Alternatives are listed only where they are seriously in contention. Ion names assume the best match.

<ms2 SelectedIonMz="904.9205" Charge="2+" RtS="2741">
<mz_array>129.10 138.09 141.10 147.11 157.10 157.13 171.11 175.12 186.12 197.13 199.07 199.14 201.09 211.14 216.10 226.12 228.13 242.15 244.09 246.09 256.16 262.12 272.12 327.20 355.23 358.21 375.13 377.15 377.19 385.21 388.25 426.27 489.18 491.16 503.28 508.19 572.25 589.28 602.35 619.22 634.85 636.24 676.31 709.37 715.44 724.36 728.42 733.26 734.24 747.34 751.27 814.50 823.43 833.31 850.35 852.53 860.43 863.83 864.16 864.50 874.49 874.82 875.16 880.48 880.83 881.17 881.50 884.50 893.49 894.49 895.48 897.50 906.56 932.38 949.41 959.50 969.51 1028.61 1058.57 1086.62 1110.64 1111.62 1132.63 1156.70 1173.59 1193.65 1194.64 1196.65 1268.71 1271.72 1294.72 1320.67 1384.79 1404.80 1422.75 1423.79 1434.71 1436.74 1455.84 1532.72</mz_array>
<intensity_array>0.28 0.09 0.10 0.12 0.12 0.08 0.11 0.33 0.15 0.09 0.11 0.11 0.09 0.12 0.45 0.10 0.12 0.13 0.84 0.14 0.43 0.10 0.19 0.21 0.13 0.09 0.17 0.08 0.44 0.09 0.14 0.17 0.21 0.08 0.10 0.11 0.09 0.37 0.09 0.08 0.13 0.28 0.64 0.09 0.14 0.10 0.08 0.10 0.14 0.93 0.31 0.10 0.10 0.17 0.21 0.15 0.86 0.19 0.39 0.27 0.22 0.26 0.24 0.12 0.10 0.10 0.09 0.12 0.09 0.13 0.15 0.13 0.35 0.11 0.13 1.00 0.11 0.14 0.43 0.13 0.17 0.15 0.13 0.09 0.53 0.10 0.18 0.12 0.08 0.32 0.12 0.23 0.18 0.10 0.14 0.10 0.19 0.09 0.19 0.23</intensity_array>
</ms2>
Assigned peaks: 959.50 is y9+, 747.34 is y7+, 860.43 is y8+, 244.09 is b2+, 676.31 is y6+, 1173.59 is y11+, 216.10 is a2+, 377.19 is y3+, 1058.57 is y10+, 589.28 is y5+, 175.12 is y1+, 751.27 is b6+, 636.24 is b5+, 1320.67 is y12+, 489.18 is b4+, 850.35 is b7+, 1434.71 is y13+, 375.13 is b3+, 833.31 is b7-NH3+, 734.24 is b6-NH3+, 246.09 is MN internal, 949.41 is b8+, 932.38 is b8-NH3+, 199.14 is VV internal, 508.19 is MNFD internal, 262.12 is NF internal, 733.26 is b6-H2O+, 572.25 is y5-NH3+, 619.22 is b5-NH3+, 377.15 is NFD internal
Candidate: GE[+57.0215]MNFDVVIASPDAMR
Est. probability: 50%
Next best: [+57.0215]-GEMNFDVVIASPDAMR [15%]
These differ only in where the modification sits.
Precursor neutral mass: 1807.826 Da

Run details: Experimental condition: method: data-dependent acquisition. The digestion used trypsin. MS2 fragmentation method: HCD.